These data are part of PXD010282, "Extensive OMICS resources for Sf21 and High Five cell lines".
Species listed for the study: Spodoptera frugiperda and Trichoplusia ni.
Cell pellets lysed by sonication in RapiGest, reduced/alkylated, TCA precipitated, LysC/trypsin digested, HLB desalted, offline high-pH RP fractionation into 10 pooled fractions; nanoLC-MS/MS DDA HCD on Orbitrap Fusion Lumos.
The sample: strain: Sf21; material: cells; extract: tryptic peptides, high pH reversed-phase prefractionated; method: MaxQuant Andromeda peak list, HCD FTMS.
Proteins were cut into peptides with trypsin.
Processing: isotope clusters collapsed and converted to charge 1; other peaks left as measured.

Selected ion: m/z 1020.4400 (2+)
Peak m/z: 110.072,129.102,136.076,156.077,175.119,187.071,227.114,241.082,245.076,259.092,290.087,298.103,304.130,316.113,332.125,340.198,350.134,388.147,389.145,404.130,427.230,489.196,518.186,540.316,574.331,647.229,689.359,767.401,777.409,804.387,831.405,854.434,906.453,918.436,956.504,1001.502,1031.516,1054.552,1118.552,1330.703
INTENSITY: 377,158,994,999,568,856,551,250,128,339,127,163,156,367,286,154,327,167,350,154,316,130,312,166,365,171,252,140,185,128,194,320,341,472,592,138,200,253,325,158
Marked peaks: 156.077: y1+, 227.114: y2+, 340.198: y3+, 427.230: y4+, 540.316: y5+, 831.405: y8+, 918.436: y9+, 1031.516: y10+, 1118.552: y11+, 187.071: b2+, 350.134: b3+, 767.401: y8-CH4SO+, 854.434: y9-CH4SO+, 1054.552: y11-CH4SO+, 332.125: b3-H2O+, 389.145: b4-H2O+, 518.186: b5-H2O+, 647.229: b6-H2O+, 241.082: EE-H2O internal, 259.092: EE internal, 298.103: GEE-H2O internal, 316.113: GEE internal, 110.072: immonium H, 136.076: immonium Y
Top candidate: EGYGEEEQSLSGSM(+15.99)LSLAH, high, 90%
Precursor mass error: -6.6 ppm
Matched intensity: 70%
Bond coverage: 11 of 18
Peptide ends: one end was not made by the enzyme
Order not fixed by the main ion series: E1-G2, G4-Q8, G12-M14